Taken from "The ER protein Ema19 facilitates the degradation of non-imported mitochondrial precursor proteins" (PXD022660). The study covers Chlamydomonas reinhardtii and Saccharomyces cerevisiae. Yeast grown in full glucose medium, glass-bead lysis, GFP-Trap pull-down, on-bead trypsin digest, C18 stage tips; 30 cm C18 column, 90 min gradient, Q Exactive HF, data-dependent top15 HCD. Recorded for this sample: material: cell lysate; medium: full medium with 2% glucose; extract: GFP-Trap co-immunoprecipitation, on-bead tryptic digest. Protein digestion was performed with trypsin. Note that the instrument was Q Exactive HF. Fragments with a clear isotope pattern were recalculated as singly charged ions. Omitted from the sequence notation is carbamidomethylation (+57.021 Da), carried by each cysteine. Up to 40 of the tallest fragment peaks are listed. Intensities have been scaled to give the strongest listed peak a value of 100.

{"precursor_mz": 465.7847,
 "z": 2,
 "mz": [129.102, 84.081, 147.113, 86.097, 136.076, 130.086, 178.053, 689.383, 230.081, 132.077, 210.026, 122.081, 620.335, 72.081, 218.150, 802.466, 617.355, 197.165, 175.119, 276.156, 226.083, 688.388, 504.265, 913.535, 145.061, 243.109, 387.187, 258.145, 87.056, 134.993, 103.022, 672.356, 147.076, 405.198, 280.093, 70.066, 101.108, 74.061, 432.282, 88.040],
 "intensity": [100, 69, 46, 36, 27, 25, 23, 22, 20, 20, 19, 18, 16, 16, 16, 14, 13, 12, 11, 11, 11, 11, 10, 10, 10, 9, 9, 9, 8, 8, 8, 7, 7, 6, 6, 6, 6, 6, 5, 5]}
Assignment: KIQETLAK (almost certain, 99%)
Modifications: none; Calculated mass: 929.5546 Da; Explained intensity: 51%; Backbone bonds with an ion: 5 of 7; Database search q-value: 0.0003; Source protein: Mitochondrial import receptor subunit TOM70 (TOM70, P07213); Protein positions: 603-610; Taxon: Saccharomyces cerevisiae; Precursor neutral mass: 929.555 Da
Fragment annotation:
- 74.061: Imm-T
- 84.081: Imm-K-NH3
- 86.097: Imm-L/I
- 101.108: a1
- 129.102: y1-H2O
- 130.086: y1-NH3
- 147.113: y1
- 218.150: y2
- 432.282: y4
- 672.356: y6-NH3
- 689.383: y6
- 802.466: y7